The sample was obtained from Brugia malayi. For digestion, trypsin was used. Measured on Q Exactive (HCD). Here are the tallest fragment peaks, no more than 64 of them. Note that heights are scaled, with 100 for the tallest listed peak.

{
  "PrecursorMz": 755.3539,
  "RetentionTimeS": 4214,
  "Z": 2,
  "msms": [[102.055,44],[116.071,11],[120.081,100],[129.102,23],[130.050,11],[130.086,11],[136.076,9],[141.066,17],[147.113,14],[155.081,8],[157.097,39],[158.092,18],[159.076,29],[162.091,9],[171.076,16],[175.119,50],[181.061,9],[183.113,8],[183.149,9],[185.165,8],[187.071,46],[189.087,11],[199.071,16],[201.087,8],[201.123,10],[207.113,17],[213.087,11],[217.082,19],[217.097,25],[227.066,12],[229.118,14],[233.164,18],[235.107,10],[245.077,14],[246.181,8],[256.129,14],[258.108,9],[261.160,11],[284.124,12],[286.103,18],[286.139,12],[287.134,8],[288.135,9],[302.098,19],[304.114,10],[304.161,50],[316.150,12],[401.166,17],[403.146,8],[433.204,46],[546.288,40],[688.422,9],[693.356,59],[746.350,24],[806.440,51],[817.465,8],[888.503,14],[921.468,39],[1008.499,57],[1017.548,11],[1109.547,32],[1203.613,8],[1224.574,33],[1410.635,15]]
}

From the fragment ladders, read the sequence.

A precursor at m/z 755.3539 with charge 2+ means a neutral mass of 1508.693 Da.

Start at 19.018 (water plus a proton) and follow the y series from the C-terminus:
y1 175.119: +156.101 = R
y2 304.161: +129.042 = E
y3 433.204: +129.043 = E
y4 546.288: +113.084 = L/I
y5 693.356: +147.068 = F
y6 806.440: +113.084 = L/I
y7 921.468: +115.028 = D
y8 1008.499: +87.031 = S
y9 1109.547: +101.048 = T
y10 1224.574: +115.027 = D
y(n) 1410.635: +186.061 = a gap (could be W, or A + D, or E + G, in either order)
The gap from the last y ion to the whole peptide (MH+) is 99.07, which corresponds to V

From the N-terminus, the b series, with one proton (1.007) as its origin:
b(n) 157.097: +156.090 = a gap (could be R, or G + V, in either order)
b(n) 286.139: +129.042 = E
b(n) 401.166: +115.027 = D

Joining the ladders at b 157.097 and y 1410.635: 57.02 = G

VGEDTSDLFIEER is the matched peptide, and its calculated mass is 1508.699 Da. The ladders do not distinguish L from I.

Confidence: 99%
Peak labels: 102.06 (imm E); 120.08 (imm F); 129.10 (a2); 157.10 (b2); 158.09 (y1-NH3); 159.08 (internal-GE-CO); 171.08 (internal-TS-H2O); 175.12 (y1); 187.07 (internal-GE); 189.09 (internal-TS); 199.07 (internal-DT-H2O); 201.12 (internal-DL-CO); 217.08 (internal-DT); 227.07 (internal-ED-H2O); 229.12 (internal-DL); 233.16 (internal-LF-CO); 245.08 (internal-ED); 261.16 (internal-LF); 286.10 (internal-DTS-H2O); 286.14 (b3); 287.13 (y2-NH3); 302.10 (internal-GED); 304.11 (internal-DTS); 304.16 (y2); 316.15 (internal-SDL); 401.17 (b4); 403.15 (internal-GEDT); 433.20 (y3); 546.29 (y4); 693.36 (y5); 746.35 (precursor-H2O^2); 806.44 (y6); 921.47 (y7); 1008.50 (y8); 1109.55 (y9); 1224.57 (y10); 1410.64 (y12)